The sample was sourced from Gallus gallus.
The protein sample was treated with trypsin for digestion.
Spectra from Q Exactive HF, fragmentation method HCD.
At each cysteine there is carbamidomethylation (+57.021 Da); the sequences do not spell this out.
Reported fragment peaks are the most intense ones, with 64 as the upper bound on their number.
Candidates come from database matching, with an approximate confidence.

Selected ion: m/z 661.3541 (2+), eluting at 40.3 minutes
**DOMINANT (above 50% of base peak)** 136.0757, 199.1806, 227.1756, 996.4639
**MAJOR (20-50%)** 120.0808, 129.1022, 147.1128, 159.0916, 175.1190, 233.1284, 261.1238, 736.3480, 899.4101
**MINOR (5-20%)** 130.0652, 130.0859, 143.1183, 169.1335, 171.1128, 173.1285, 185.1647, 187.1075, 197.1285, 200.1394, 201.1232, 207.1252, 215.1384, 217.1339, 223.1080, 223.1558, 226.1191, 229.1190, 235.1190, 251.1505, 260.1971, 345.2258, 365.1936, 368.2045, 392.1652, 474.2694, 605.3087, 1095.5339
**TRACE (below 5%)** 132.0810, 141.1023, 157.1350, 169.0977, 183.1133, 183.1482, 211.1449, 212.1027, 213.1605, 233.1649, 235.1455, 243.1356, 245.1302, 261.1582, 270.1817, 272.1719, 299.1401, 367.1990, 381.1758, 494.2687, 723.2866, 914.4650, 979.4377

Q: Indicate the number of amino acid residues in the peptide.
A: Residues: 11.

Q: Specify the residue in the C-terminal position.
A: Arginine, R.

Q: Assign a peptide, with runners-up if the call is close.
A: LLVPYMMEAVR
Certainty: confident, 99%

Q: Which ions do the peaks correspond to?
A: 136.08 -> Imm-Y | 143.12 -> internal AV-CO | 169.13 -> internal VP-CO | 171.11 -> internal AV | 175.12 -> y(1) | 185.16 -> internal LV-CO | 197.13 -> internal VP | 199.18 -> a(2) | 213.16 -> internal LV | 227.18 -> b(2) | 233.13 -> internal PY-CO | 261.12 -> internal PY | 345.23 -> y(3) | 392.17 -> internal PYM | 474.27 -> y(4) | 605.31 -> y(5) | 723.29 -> internal PYMMEA | 736.35 -> y(6) | 899.41 -> y(7) | 979.44 -> y(8)-NH3 | 996.46 -> y(8) | 1095.53 -> y(9)